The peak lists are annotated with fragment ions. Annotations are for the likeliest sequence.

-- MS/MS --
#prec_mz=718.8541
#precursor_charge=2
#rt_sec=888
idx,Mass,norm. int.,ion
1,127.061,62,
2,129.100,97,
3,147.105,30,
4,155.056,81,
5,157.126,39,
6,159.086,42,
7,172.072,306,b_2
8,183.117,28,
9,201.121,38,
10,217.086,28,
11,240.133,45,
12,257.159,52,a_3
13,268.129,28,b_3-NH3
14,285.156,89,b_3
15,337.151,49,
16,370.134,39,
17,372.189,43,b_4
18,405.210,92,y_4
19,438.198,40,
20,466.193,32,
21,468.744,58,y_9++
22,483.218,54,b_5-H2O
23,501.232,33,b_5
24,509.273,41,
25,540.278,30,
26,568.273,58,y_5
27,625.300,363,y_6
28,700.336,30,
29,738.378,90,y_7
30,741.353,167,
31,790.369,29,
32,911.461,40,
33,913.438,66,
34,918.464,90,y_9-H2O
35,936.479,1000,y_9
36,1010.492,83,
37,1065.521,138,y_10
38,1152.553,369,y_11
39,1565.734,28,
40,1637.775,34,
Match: GNISEPTIGYGSNK (99%)
Formula: C61H97N17O23 | Theoretical neutral mass: 1435.6943 Da | Error: -0.5 ppm | Share of listed intensity explained: 70% | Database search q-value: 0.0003

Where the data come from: enzyme=trypsin.